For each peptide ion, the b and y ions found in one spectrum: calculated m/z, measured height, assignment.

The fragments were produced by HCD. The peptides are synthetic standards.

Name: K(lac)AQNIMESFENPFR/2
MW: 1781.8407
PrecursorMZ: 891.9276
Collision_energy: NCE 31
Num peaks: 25
175.119 96 y1
272.160 63 b2
400.219 68 b3
419.240 54 y3
444.218 9 b7++
513.238 6 y8++
514.262 45 b4
533.283 39 y4
561.268 40 b9++
627.346 45 b5
635.300 6 y10++
662.326 25 y5
682.811 11 b11++
731.338 4 b12++
809.394 25 y6
896.426 32 y7
974.461 9 b8
1025.469 48 y8
1156.509 100 y9
1269.593 10 y10
1364.615 8 b11
1383.636 34 y11
1461.668 1 b12
1511.695 28 y12
1582.732 13 y13

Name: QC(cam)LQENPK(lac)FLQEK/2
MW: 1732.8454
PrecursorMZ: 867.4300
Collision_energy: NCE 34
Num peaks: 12
147.113 21 y1
276.155 22 y2
404.214 22 y3
481.271 4 y7++
517.298 53 y4
664.366 49 y5
864.483 13 y6
961.535 100 y7
1075.578 32 y8
1204.621 33 y9
1332.679 20 y10
1445.763 17 y11

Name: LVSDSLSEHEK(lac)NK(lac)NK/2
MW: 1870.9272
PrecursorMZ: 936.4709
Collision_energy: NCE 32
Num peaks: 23
147.113 77 y1
213.160 31 b2
300.192 21 b3
415.219 16 b4
461.272 23 y3
502.251 24 b5
549.259 22 b10++
575.315 26 y4
585.791 7 y8++
685.849 56 y10++
702.367 8 b7
729.365 100 y11++
775.431 80 y5
786.879 9 y12++
830.395 64 y13++
831.409 35 b8
904.473 59 y6
968.468 7 b9
1041.532 35 y7
1097.511 57 b10
1170.575 13 y8
1257.607 58 y9
1611.786 20 b13